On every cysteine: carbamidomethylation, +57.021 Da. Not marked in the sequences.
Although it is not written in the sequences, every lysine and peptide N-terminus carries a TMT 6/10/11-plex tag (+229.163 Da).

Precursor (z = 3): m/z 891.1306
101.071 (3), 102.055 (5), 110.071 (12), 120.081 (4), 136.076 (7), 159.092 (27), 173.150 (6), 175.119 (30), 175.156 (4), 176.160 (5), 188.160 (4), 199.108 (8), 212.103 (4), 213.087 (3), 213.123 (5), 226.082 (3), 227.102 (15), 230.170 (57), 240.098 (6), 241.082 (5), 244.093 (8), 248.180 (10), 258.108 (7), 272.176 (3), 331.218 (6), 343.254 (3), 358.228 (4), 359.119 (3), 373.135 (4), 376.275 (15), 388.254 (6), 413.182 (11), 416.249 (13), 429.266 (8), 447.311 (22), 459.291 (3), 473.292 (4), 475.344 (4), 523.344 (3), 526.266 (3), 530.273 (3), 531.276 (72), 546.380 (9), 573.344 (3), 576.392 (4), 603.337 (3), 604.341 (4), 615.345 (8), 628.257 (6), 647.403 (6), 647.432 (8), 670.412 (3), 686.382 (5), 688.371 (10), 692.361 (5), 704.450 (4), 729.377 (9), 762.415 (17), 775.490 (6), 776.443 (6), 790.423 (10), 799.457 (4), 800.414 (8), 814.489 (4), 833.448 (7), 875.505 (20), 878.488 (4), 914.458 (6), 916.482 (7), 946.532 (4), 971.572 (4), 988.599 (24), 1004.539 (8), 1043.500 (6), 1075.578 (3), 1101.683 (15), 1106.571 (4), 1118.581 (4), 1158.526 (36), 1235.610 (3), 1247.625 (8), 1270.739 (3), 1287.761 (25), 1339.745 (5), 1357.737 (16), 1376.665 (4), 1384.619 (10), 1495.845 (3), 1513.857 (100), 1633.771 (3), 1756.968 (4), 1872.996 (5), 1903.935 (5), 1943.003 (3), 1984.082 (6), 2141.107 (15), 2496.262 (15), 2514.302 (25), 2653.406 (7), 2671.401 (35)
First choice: WDPTANEDPEWILVEKDR
Probability: 0.99
Modified residues: only the fixed ones | Explained intensity: 54% | Backbone bonds with an ion: 13 of 17 | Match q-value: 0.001 | Protein match: Reticulocalbin-2 (RCN2, Q14257) | Location: 217-234 | Taxon: Homo sapiens | Measured neutral mass: 2670.370 Da
Peak labels:
Imm-E	102.055
Imm-W	159.092
y1+	175.119
int(PT)	199.108
int(DP)	213.087
int(NE-H2O)	226.082
int(PE)	227.102
whole tag	230.170
int(NE)	244.093
int(NED)	359.119
a1+	388.254
int(PEW)	413.182
b1+	416.249
int(KD)	473.292
int(PEWI)	526.266
b2+	531.276
int(PTANED)	628.257
y3+	647.403
b4+	729.377
y4+	776.443
b5+	800.414
b6+	914.458
y6-NH3+	971.572
y6+	988.599
b7+	1043.500
y7+	1101.683
b8+	1158.526
y8-NH3+	1270.739
y8+	1287.761
b10+	1384.619
y10-H2O+	1495.845
y10+	1513.857
y14+	1943.003
y16+	2141.107

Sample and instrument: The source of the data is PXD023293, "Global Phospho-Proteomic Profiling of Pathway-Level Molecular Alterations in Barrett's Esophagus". The sample material stems from Homo sapiens. Sample details: material: esophageal biopsy; multiplexed: Barrett's esophagus, paired adjacent normal and non-Barrett's control biopsies. Digestion was done with trypsin. Instrument: Q Exactive HF-X. Processing: isotope clusters collapsed and converted to charge 1; other peaks left as measured.